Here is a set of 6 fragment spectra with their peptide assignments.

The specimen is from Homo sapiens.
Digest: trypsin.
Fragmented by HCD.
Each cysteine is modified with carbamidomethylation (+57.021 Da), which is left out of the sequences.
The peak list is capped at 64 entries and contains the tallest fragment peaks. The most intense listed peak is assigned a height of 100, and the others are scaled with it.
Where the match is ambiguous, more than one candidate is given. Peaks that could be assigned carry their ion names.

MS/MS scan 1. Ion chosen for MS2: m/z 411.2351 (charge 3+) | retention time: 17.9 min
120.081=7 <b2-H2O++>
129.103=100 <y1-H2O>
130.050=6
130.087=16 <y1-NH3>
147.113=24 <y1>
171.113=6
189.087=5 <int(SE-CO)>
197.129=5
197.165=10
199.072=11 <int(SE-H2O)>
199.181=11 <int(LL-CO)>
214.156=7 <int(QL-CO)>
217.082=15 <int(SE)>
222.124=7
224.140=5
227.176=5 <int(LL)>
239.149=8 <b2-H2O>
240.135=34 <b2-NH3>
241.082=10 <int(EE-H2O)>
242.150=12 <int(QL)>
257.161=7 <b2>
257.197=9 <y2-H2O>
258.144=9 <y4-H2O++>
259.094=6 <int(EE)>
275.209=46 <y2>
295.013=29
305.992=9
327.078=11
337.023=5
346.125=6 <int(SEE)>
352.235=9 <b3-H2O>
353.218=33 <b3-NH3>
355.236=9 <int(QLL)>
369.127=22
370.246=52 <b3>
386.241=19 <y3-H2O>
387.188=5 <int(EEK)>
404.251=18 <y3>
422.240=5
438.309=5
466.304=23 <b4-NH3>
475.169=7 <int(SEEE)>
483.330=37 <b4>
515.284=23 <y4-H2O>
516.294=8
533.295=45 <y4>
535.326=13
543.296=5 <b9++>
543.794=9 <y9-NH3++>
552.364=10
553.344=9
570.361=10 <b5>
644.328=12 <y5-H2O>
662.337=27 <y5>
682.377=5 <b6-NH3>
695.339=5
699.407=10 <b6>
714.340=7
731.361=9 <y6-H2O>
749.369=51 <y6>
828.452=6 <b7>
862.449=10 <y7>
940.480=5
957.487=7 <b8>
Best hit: KQLLSEEEKK - 99%
Calculated mass: 1230.6820 Da; Intensity explained: 81%; Protein: Dual specificity protein kinase TTK (TTK, P33981)

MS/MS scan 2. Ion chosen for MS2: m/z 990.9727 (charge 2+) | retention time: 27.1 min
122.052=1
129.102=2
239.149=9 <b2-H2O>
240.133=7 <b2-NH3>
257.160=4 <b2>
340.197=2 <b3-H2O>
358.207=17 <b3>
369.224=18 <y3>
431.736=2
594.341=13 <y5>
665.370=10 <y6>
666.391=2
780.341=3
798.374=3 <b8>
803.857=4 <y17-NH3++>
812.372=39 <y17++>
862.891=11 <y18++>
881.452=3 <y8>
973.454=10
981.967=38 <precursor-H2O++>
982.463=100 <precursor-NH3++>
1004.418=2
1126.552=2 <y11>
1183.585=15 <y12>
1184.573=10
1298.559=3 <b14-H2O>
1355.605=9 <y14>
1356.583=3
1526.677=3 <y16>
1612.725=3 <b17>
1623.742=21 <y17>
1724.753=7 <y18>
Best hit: QKTPGNGDGGSTSEAPQPPR - 99%
Calculated mass: 1979.9297 Da; Intensity explained: 91%; Protein: Mortality factor 4-like protein 2 (MORF4L2, Q15014)

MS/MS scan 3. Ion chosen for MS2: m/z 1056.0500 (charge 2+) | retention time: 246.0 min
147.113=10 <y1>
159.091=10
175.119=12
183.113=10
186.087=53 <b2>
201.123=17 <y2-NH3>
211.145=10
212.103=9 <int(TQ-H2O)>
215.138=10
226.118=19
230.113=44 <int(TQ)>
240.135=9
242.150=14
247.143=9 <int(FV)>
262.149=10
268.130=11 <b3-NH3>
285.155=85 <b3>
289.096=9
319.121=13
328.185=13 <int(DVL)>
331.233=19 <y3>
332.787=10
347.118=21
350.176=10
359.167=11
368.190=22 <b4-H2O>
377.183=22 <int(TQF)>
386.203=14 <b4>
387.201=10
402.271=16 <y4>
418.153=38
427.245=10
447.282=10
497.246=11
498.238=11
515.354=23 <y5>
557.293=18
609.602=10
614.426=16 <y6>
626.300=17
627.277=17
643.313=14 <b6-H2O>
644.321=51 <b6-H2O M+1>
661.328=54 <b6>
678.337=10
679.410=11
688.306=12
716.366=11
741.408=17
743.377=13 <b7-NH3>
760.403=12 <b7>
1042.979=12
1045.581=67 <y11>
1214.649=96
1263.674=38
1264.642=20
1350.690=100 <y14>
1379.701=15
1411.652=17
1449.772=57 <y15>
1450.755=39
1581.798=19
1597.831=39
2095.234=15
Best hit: NAVTQFVSSMSASADVLALAK selected as M+1 - 90%
Calculated mass: 2109.0776 Da; Intensity explained: 52%

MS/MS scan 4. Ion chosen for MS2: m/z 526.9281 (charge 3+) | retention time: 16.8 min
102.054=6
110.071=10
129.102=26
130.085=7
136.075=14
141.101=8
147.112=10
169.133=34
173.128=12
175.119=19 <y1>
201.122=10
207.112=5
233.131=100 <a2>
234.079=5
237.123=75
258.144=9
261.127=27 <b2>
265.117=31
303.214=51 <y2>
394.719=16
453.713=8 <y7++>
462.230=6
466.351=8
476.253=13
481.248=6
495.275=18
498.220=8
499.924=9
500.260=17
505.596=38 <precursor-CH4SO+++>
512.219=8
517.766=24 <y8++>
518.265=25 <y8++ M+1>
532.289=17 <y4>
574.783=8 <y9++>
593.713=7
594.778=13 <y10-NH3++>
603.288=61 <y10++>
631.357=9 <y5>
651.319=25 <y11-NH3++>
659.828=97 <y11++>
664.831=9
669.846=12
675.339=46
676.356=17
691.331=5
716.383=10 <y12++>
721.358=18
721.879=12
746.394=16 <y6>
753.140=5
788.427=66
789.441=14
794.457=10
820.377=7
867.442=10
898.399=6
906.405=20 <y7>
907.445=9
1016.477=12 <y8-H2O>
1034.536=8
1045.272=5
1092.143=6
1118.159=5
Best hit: M[Oxidation]ILGNKCDVNDKR - 99%
Calculated mass: 1577.7654 Da; Intensity explained: 47%; Protein: Ras-related protein Rab-8A (RAB8A, P61006)

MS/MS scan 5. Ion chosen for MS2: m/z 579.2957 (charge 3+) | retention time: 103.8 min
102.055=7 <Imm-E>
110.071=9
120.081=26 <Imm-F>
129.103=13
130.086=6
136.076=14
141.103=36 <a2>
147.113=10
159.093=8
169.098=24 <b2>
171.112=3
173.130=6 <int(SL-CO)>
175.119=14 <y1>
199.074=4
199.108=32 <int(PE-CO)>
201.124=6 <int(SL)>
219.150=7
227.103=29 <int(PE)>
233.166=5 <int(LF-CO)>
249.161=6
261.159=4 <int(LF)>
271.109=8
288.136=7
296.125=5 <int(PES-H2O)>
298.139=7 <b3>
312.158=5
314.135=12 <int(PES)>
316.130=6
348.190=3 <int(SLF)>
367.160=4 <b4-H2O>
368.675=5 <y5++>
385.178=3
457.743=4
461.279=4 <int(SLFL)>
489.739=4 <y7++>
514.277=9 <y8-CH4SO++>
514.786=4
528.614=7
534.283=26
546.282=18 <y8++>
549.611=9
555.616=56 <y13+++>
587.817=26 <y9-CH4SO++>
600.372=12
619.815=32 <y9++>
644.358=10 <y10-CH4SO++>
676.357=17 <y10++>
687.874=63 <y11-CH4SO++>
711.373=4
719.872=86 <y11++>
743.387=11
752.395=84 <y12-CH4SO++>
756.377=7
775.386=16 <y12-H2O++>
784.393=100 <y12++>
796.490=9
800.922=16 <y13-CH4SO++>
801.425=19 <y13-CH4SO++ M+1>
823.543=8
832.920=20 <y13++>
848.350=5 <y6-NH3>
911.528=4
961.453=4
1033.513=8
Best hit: APESLFLLEEM[Oxidation]RER - 99%
Calculated mass: 1734.8611 Da; Intensity explained: 78%; Protein: Unconventional myosin-Ie (MYO1E, Q12965)

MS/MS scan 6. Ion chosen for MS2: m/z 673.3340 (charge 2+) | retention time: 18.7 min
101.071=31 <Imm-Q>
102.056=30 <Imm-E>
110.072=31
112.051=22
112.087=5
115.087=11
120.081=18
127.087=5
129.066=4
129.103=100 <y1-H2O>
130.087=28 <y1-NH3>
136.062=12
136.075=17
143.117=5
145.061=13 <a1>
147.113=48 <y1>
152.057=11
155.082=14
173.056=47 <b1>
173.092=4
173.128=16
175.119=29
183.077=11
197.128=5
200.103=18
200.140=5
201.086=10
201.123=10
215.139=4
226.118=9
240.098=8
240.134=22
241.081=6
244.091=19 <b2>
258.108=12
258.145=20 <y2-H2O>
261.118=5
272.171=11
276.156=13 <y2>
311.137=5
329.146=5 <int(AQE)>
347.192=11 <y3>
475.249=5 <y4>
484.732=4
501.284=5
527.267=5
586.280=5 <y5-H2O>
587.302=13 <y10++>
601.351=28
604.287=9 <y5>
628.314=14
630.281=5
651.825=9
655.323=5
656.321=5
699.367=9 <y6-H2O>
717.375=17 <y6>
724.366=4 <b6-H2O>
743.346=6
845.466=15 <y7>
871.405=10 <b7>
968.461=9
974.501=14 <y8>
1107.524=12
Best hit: [Carbamyl]-EAQEKLEQAEK - 99%
Calculated mass: 1344.6521 Da; Intensity explained: 51%; Protein: Tropomyosin beta chain (TPM2, P07951)